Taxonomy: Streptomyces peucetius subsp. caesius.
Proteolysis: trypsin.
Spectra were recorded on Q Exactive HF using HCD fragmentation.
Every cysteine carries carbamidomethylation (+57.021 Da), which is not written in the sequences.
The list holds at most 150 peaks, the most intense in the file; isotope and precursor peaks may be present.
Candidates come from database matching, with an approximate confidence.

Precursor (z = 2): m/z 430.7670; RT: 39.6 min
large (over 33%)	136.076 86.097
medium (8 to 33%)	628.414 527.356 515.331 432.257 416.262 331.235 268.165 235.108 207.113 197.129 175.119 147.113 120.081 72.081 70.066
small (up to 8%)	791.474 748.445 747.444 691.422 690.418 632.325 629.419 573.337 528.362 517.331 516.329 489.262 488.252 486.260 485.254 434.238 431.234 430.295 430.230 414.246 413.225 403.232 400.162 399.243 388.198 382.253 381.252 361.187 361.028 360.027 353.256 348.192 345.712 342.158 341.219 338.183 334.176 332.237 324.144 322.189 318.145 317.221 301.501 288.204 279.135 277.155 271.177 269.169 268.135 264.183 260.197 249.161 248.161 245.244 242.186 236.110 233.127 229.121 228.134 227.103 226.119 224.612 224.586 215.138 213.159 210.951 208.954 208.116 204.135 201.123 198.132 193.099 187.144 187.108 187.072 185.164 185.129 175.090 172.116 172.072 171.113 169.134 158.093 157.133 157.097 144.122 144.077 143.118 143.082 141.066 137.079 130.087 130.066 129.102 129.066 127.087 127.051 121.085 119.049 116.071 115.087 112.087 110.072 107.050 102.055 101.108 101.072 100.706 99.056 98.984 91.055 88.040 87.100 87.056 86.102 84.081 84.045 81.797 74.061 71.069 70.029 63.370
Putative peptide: LGYPVALK (0.70); alternatively IGYPVALK (0.25)
These differ only by I and L, which have the same mass.
Matched peaks (top candidate): 136.076 -> immonium Y, 86.097 -> immonium L/I, 527.356 -> y5, 70.066 -> immonium P, 268.165 -> internal PVA, 72.081 -> immonium V, 197.129 -> internal PV, 331.235 -> y3, 147.113 -> y1, 171.113 -> b2, 143.118 -> a2, 129.102 -> y1-H2O, 137.079 -> immonium Y 13C, 169.134 -> internal PV-CO, 84.081 -> immonium K-NH3, 130.087 -> y1-NH3, 528.362 -> y5 13C, 747.444 -> y7, 260.197 -> y2, 381.252 -> internal PVAL, 264.183 -> y5²⁺, 87.100 -> immonium L/I 13C, 185.129 -> internal AL, 318.145 -> internal GYP, 345.712 -> y6²⁺, 382.253 -> internal PVAL 13C, 269.169 -> internal PVA 13C, 690.418 -> y6, 157.133 -> internal AL-CO, 748.445 -> y7 13C, 332.237 -> y3 13C, 242.186 -> y2-H2O, 144.122 -> a2 13C, 198.132 -> internal PV 13C, 71.069 -> immonium P 13C, 691.422 -> y6 13C, 172.116 -> b2 13C, 334.176 -> b3, 101.108 -> immonium K